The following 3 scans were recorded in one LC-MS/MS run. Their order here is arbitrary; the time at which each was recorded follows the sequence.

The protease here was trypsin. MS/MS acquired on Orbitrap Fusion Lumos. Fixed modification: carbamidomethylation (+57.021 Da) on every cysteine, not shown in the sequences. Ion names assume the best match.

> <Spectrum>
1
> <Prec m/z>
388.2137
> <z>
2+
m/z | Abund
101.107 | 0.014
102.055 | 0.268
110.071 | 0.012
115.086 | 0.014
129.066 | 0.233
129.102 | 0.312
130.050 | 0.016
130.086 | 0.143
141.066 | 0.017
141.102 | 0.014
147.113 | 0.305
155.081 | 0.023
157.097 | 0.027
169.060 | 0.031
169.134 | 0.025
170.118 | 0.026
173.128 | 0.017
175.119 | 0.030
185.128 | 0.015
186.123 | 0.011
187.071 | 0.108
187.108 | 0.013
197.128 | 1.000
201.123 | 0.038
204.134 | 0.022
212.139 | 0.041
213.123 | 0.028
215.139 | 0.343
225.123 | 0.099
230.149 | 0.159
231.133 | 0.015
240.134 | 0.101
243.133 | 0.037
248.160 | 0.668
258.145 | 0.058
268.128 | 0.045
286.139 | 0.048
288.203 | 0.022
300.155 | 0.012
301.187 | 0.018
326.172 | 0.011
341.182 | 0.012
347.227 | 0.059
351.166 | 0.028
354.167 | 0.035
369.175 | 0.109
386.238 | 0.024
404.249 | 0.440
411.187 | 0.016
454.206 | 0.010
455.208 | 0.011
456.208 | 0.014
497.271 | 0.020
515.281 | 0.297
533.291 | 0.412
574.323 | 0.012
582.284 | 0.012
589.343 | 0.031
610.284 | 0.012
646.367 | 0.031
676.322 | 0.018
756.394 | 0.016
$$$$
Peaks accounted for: y1 +K = 147.113, y2 +T = 248.160, y3 +V = 347.227, y4 +G = 404.249, y5 +E = 533.291, b2 +EI = 243.133, y1-H2O = 129.102, y1-NH3 = 130.086, y2-H2O = 230.149, y2-NH3 = 231.133, y4-H2O = 386.238, y5-H2O = 515.281, y5-H2O(2+) = 258.145, b2-H2O = 225.123, b3-H2O = 354.167, b4-H2O = 411.187, a1 = 102.055, a2 = 215.139, int GV = 157.097, int EG-H2O = 169.060, int VT-CO = 173.128, int EG = 187.071, int VT = 201.123, int EGV-H2O = 268.128, int EGV = 286.139, int IEG = 300.155, imm K = 101.107
Assignment: EIEGVTK 99%
RT (min): 4.2

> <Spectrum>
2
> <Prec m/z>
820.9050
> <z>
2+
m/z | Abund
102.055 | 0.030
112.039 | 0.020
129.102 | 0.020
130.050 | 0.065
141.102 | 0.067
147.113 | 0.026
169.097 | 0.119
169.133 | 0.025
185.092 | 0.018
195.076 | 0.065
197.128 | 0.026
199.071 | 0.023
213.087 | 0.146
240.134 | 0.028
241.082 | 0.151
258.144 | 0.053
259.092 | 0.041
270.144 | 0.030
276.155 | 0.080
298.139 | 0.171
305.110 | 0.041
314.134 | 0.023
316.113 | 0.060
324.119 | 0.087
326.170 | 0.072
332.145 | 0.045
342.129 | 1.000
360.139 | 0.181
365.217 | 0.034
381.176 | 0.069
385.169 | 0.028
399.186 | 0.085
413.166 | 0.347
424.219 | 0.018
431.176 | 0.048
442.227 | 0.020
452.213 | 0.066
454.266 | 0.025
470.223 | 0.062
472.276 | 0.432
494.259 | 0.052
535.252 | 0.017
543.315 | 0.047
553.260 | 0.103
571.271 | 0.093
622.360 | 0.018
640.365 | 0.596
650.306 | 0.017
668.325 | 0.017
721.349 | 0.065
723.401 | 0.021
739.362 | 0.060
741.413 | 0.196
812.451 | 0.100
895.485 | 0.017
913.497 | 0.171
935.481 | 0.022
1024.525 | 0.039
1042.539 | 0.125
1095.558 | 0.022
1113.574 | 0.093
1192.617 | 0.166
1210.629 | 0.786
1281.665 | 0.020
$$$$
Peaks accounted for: y1 +K = 147.113, y2 +E = 276.155, y4 +PV = 472.276, y5 +A = 543.315, y6 +P = 640.365, y7 +T = 741.413, y8 +A = 812.451, y9 +T = 913.497, y10 +E = 1042.539, y11 +A = 1113.574, y12 +P = 1210.629, y13 +A = 1281.665, b1 +[Acetyl]-S = 130.050, b2 +E = 259.092, b3 +T = 360.139, b4 +A = 431.176, y1-H2O = 129.102, y2-H2O = 258.144, y4-H2O = 454.266, y6-H2O = 622.360, y7-H2O = 723.401, y9-H2O = 895.485, y10-H2O = 1024.525, y11-H2O = 1095.558, y12-H2O = 1192.617, b2-H2O = 241.082, b3-H2O = 342.129, b4-H2O = 413.166, a1 = 102.055, a3 = 332.145, int AP-CO = 141.102, int AP = 169.097, int PV-CO = 169.133, int PV = 197.128, int APA = 240.134, int TAP = 270.144, int PAE = 298.139, int PVE = 326.170, int PAPV = 365.217, int ETAP = 399.186, int PAETA = 470.223, int PAPVE = 494.259, int PAETAT = 571.271
Assignment: [Acetyl]-SETAPAETATPAPVEK 99%
RT (min): 8.7

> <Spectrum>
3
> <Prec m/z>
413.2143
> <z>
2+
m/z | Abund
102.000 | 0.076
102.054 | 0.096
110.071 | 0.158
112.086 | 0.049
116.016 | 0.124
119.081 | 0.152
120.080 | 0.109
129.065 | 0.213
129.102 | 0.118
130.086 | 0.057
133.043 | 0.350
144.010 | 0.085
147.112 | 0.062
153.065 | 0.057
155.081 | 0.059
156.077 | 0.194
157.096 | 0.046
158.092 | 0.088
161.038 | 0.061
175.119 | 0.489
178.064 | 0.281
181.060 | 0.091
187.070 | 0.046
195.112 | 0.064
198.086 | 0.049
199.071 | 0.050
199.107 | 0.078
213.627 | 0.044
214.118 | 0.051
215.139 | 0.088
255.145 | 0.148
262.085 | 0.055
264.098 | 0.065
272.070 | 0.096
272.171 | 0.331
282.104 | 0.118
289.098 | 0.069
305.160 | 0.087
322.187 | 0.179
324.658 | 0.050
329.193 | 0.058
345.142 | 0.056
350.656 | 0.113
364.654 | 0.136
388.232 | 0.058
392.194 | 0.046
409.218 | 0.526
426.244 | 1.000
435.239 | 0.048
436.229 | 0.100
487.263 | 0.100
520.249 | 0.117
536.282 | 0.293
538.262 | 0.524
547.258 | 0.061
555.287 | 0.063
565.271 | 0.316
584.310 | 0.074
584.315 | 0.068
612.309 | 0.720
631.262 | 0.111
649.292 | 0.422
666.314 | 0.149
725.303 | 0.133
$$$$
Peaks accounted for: y1 +R = 175.119, y2 +P = 272.171, y3 +G = 329.193, y4 +P = 426.244, y4(2+) = 213.627, y5 +E = 555.287, y6 +G = 612.309, b3 +GGV = 214.118, y1-NH3 = 158.092, y2-NH3 = 255.145, y4-NH3 = 409.218, y5-NH3 = 538.262, int GV-CO = 129.102, int PG = 155.081, int GV = 157.096, int GE = 187.070, imm E = 102.054, imm R-NH3 = 112.086
Assignment: GGVGEPGPR 99%
RT (min): 3.3